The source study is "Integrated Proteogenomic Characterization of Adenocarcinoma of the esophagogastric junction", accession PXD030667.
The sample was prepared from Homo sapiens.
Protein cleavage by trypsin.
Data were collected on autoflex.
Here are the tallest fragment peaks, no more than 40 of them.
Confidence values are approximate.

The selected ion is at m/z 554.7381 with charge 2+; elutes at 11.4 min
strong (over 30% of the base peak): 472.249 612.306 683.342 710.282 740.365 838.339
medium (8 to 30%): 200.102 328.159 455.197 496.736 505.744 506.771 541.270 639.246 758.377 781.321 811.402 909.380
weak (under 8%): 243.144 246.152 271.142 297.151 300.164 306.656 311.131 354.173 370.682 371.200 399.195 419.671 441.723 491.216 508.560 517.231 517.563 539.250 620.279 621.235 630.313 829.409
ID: AGAAGAAS(ph)PEAR, almost certain
Elemental formula: C41H70N15O19P | Precursor mass error: -8.4 ppm | Explained intensity: 89% | Source protein: Protein BNIP5 (BNIP5, P0C671) | Protein positions: 456-467 | Taxon: Homo sapiens | Measured neutral mass: 1107.462 Da
Fragment ions: b3 (200.10) | a4 (243.14) | y2 (246.15) | b4 (271.14) | a5 (300.16) | y6-H3PO4++ (306.66) | b5 (328.16) | y8-H3PO4++ (370.68) | a6 (371.20) | b6 (399.20) | y8++ (419.67) | y10-H3PO4++ (441.72) | y9++ (455.20) | y4 (472.25) | precursor-H3PO4++ (505.74) | b8-H3PO4 (539.25) | y5-H3PO4 (541.27) | y6-H3PO4 (612.31) | y5-H2O (621.24) | y5 (639.25) | y7-H3PO4 (683.34) | y6 (710.28) | y8-H3PO4 (740.37) | y7 (781.32) | y9-H3PO4 (811.40) | y8 (838.34) | y9 (909.38)